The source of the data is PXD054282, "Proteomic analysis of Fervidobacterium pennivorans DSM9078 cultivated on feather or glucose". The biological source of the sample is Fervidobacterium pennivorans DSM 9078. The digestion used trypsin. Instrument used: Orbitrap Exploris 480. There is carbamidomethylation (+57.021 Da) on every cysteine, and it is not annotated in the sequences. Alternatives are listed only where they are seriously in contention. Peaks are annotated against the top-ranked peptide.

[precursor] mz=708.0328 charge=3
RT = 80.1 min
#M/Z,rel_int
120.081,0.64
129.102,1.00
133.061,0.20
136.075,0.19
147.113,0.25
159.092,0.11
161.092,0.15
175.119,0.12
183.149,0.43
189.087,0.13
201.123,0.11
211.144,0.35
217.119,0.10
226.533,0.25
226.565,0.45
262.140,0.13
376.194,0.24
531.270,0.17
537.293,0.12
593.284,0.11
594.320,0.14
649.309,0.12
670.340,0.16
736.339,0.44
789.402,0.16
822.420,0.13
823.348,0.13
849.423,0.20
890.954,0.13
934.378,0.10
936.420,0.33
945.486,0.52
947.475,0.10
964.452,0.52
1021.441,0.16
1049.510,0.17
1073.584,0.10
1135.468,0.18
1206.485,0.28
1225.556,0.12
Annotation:
129.102  y1-H2O
945.486  y9
183.149  a2
211.144  b2
936.420  b8
147.113  y1
1049.510  b9
789.402  y7
670.340  y18+++
262.140  y2
890.954  y16++
822.420  y15++
537.293  y10++
593.284  b5
1073.584  y10
947.475  y17-H2O++
Possible sequences:
1. LPMHNIDDIKGVVDELADK, 99%
Mods: none; Formula: C92H152N24O31S; Precursor mass error: -0.5 ppm; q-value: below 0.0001; Protein match: D-Lysine 5,6-aminomutase alpha subunit (Ferpe_0545, H9UAZ0); Residues: 111-129; Protein's organism: Fervidobacterium pennivorans; Neutral mass: 2121.077 Da; Order not fixed by the main ion series: I6-D8, G11-V12, V13-A17